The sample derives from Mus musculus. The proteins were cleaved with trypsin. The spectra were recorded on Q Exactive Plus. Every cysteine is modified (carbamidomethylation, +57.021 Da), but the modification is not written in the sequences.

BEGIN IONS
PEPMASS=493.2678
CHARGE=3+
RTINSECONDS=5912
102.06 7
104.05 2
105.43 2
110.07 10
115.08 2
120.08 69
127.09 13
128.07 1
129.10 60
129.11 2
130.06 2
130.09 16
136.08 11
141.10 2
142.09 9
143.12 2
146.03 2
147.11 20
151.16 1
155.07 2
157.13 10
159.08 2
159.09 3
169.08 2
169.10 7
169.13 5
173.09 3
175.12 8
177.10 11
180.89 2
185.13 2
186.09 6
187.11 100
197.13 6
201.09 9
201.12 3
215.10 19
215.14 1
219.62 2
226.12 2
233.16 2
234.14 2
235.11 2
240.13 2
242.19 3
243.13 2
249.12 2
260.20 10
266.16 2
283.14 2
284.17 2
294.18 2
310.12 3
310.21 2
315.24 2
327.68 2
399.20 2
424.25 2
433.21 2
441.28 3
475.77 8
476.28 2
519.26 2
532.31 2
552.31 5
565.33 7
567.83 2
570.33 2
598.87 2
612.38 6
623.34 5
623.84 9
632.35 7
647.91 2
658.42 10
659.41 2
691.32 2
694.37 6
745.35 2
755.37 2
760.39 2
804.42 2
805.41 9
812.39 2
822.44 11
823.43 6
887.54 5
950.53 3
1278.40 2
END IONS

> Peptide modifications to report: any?
No, nothing to report.

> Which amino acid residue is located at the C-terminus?
Lysine, written K.

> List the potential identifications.
DVEALKQEASFLK (high, 99%)

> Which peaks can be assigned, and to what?
immonium E = 102.06; immonium F = 120.08; y1-H2O = 129.10; y1-NH3 = 130.09; y1 = 147.11; AL-CO internal = 157.13; EA-CO internal = 173.09; AL internal = 185.13; a2 = 187.11; EA internal = 201.09; b2 = 215.10; SF internal = 235.11; y2-H2O = 242.19; y2 = 260.20; ALKQ internal = 441.28; y8^2 = 475.77; y9^2 = 532.31; y5 = 565.33; y10^2 = 567.83; y11-H2O^2 = 623.34; y11-NH3^2 = 623.84; y11^2 = 632.35; y6 = 694.37; y7-H2O = 804.42; y7-NH3 = 805.41; y7 = 822.44; y8 = 950.53

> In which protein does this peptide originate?
Conserved oligomeric Golgi complex subunit 7 (Cog7, Q3UM29), residues 72 to 84.

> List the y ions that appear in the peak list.
y1, y2, y5, y6, y7, y8, y9, y10 and y11.